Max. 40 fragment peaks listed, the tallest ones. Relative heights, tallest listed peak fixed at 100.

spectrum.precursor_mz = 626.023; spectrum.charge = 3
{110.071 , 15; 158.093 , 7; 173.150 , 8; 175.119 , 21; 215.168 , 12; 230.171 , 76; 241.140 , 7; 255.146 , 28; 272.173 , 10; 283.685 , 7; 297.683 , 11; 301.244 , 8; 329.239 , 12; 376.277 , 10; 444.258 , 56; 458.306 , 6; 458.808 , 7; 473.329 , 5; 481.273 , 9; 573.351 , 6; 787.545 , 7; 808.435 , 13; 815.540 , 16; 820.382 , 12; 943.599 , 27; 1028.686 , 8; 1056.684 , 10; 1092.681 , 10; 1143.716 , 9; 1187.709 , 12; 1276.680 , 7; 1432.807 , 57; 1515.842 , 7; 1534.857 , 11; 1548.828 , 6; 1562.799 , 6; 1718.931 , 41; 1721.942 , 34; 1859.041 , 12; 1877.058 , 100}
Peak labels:
* 158.093 = y1-NH3+
* 175.119 = y1+
* 230.171 = intact tag
* 255.146 = y2-NH3+
* 272.173 = y2+
* 301.244 = a1+
* 329.239 = b1+
* 444.258 = y4+
* 787.545 = a3+
* 815.540 = b3+
* 820.382 = y8+
* 943.599 = b4+
* 1028.686 = a5+
* 1056.684 = b5+
* 1143.716 = b6+
* 1432.807 = b9+
* 1515.842 = b10-H2O+
Sequences that fit: {"(+229.16)-VK(+229.16)EQLSSSDTAPR": "secure"}
Modified residues: a TMT 6/10/11-plex tag on the N-terminus and a TMT 6/10/11-plex tag on K2
Chemical formula: C74[13C]8H140N20[15N]2O27
Calculated monoisotopic mass: 1875.0467 Da
Share of listed intensity explained: 51%
Cleavages seen: 8 of 12
Protein: Basic helix-loop-helix ARNT-like protein 1 (BMAL1, O00327)
Residues: 204-216
Organism: Homo sapiens
Measured neutral mass: 1875.047 Da

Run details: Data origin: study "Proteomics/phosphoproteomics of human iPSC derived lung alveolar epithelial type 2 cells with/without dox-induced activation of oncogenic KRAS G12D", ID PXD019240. Material from Homo sapiens was analysed. Recorded for this sample: strain: iPSC line with NKX2-1 GFP and SFTPC tdTomato reporters; material: iPSC-derived alveolar epithelial type 2 cells; genotype: doxycycline-inducible KRAS G12D in AAVS1; extract: whole proteome; tmt mix: doxycycline vs vehicle. The protease here was trypsin. Spectra were acquired on Q Exactive HF-X. Processing: isotope clusters collapsed and converted to charge 1; other peaks left as measured.